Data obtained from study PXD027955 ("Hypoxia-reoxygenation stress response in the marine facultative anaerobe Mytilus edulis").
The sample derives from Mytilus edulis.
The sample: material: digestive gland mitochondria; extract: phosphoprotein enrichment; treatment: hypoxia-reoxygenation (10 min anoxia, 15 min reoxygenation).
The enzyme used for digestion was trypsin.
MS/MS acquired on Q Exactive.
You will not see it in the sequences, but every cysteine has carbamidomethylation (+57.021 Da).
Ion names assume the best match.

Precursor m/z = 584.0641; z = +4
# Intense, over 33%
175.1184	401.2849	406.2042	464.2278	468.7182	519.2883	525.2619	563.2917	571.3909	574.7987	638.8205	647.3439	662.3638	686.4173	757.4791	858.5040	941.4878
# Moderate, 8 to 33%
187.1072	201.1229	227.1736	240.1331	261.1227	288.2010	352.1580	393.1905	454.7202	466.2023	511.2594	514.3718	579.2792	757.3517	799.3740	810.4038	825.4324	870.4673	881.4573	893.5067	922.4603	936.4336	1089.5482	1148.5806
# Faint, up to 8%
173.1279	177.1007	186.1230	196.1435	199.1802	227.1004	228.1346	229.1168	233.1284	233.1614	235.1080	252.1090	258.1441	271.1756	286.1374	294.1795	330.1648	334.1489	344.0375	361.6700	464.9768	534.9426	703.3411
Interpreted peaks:
* 175.12 = y1
* 187.11 = a2
* 199.18 = internal-LI-CO
* 227.17 = internal-LI
* 228.13 = internal-NI
* 252.11 = internal-HN
* 271.18 = y2-NH3
* 286.14 = internal-DGL
* 288.20 = y2
* 334.15 = b3-H2O
* 352.16 = b3
* 401.28 = y3
* 466.20 = b4
* 468.72 = b8++
* 514.37 = y4
* 525.26 = b9++
* 571.39 = y5
* 574.80 = b10++
* 579.28 = b5
* 638.82 = b11++
* 686.42 = y6
* 799.37 = b7
* 858.50 = y8
* 936.43 = b8
* 1148.58 = b10
Match: DVHNIYGHLVQQATADGLILR - 0.99
Elemental formula: C103H165N31O31
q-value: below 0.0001
From protein: Glucosidase II subunit alpha (MEDL_10364, A0A8S3QER1)
Organism: Mytilus edulis
Neutral mass: 2332.227 Da
Order taken from the database: D1-H3, Y6-G7, Q12-A13, T14-A15